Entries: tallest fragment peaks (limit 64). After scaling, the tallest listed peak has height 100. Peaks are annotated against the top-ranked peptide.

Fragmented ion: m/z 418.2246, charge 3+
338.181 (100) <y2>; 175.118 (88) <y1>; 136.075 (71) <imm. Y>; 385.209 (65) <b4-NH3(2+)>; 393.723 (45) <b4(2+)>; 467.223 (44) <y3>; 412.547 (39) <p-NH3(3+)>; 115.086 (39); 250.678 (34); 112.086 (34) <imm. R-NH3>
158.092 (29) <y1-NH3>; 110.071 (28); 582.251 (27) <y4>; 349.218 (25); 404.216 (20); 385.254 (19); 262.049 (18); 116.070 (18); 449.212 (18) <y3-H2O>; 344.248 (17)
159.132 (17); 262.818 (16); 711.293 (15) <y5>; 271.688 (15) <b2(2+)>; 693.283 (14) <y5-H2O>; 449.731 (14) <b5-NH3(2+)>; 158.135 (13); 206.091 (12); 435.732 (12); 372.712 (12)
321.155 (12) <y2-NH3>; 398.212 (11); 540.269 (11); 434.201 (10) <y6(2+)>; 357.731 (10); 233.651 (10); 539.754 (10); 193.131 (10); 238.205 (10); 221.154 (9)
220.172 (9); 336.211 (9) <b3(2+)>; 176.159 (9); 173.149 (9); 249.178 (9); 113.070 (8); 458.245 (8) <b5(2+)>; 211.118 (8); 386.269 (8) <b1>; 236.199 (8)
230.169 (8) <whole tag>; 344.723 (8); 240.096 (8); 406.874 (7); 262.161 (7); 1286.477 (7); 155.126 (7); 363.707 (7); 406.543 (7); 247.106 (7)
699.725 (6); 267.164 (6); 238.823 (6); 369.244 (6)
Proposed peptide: [+229.1629]-RREDEYR
Confidence: near certain, 99%
Modifications: a TMT 6/10/11-plex tag on the N-terminus
Precursor error: -0.3 ppm
Bonds covered: 6 of 6
Organism: Homo sapiens
Precursor neutral mass: 1251.652 Da

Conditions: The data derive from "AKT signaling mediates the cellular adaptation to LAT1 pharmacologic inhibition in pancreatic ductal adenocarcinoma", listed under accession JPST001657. In terms of species, the sample is from Homo sapiens. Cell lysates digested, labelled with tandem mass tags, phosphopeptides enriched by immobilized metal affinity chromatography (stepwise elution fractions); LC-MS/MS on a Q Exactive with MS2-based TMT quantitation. Experimental condition: strain: MIA PaCa-2; material: cells. enzyme=trypsin. For these measurements the instrument was Q Exactive.